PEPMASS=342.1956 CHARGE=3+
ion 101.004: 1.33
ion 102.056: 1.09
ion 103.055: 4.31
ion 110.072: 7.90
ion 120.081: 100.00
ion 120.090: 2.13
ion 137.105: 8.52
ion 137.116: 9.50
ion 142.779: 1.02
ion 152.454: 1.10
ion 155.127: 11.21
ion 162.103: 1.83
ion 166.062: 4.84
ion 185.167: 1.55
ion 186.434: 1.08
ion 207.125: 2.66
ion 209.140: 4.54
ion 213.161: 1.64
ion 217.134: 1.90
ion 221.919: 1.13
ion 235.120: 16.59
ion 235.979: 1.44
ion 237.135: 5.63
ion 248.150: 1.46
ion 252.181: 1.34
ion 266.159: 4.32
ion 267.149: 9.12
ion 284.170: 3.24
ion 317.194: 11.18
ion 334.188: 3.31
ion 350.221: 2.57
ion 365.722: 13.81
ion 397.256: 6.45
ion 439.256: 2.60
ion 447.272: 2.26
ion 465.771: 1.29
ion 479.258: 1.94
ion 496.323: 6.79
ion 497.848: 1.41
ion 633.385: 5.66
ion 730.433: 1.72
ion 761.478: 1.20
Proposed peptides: {"FFPHVLEK(+8)": 0.99}
Formula: C45[13C]6H73N9[15N]2O11 | Monoisotopic mass: 1023.5633 Da | Mass error: +1.6 ppm | Share of listed intensity explained: 86% | From protein: DNA replication complex GINS protein SLD5 (GINS4, Q9BRT9) | Taxon: Homo sapiens | Neutral mass: 1023.565 Da
Peak labels:
mz,ion
102.056,imm E
110.072,imm H
120.081,imm F
137.116,y1-H2O
155.127,y1
185.167,VL-CO internal
207.125,PH-CO internal
209.140,HV-CO internal
213.161,VL internal
235.120,PH internal
237.135,HV internal
266.159,y2-H2O
267.149,a2
284.170,y2
317.194,y5++
334.188,PHV internal
350.221,HVL internal
365.722,y6++
397.256,y3
439.256,y7++
447.272,PHVL internal
496.323,y4
633.385,y5
730.433,y6

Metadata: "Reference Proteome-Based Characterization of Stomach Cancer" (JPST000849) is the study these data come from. The sample is from Homo sapiens. Sample details: strain: SNU-16; material: cells; health: stomach cancer; fraction: fraction 6. Proteolysis was carried out with trypsin. Instrument: Q Exactive, HCD.